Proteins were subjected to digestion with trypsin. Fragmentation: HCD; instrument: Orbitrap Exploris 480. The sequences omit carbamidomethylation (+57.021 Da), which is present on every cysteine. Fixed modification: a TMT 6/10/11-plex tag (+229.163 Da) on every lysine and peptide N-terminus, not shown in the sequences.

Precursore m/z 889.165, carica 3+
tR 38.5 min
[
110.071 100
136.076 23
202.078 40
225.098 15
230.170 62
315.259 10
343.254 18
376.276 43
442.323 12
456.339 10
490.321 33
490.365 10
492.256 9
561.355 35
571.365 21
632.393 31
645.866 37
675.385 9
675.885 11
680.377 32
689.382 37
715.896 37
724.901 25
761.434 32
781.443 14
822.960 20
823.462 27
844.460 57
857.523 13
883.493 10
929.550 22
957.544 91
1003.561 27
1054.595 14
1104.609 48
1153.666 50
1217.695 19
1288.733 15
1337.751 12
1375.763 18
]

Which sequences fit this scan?
LIDESGLPVHSAITLEEAANK (confidence 99%)

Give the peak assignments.
110.071 [imm H]; 225.098 [HS internal]; 230.170 [intact tag]; 315.259 [a1]; 343.254 [b1]; 376.276 [y1]; 456.339 [b2]; 490.321 [y2]; 492.256 [PVHSA internal]; 561.355 [y3]; 571.365 [b3]; 632.393 [y4]; 645.866 [b10++]; 680.377 [b11-H2O++]; 689.382 [b11++]; 715.896 [b12-H2O++]; 724.901 [b12++]; 761.434 [y5]; 781.443 [b13++]; 822.960 [b14-H2O++]; 823.462 [b14-H2O++ M+1]; 844.460 [b6]; 883.493 [p-NH3+++]; 929.550 [a7]; 957.544 [b7]; 1003.561 [y7]; 1054.595 [b8]; 1104.609 [y8]; 1153.666 [b9]; 1217.695 [y9]; 1288.733 [y10]; 1375.763 [y11]

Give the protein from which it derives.
Succinate--CoA ligase [ADP-forming] subunit beta (sucC, A0A1N7LNW0, Chryseobacterium gambrini), residues 370 to 390 (shared; other genes: 1).

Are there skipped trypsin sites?
No.